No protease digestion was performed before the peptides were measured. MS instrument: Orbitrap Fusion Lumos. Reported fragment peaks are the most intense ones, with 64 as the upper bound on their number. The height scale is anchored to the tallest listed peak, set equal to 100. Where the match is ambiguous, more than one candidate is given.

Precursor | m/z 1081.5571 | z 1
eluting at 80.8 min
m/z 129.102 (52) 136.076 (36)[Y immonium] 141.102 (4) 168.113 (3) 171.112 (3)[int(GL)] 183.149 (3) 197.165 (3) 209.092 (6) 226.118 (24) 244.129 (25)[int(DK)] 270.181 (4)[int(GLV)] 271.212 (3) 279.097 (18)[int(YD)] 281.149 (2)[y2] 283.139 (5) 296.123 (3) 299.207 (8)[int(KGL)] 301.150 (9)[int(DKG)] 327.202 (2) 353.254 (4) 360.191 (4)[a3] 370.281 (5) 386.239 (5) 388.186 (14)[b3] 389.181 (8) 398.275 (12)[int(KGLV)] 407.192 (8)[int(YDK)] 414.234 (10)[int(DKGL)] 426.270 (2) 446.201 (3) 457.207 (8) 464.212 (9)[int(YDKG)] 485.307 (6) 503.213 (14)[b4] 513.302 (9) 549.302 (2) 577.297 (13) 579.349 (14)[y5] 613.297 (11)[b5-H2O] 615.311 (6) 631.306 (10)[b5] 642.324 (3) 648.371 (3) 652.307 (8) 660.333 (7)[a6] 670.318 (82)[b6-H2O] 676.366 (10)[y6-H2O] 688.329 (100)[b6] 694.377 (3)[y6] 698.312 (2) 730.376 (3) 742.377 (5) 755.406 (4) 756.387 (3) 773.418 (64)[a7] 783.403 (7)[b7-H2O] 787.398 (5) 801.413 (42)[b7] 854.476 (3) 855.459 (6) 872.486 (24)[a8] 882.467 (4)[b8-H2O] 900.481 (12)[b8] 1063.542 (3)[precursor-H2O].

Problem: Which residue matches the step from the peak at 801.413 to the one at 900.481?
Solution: The gap amounts to 99.068; the matching residue is valine (V) at residue mass 99.068.

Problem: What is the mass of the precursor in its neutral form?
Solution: 1080.550 Da; that is (m/z − 1.00728) times 1.

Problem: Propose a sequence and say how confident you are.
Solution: {"(pyro)-QLYDKGLVY": "firm"}

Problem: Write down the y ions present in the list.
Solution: y2, y5 and y6.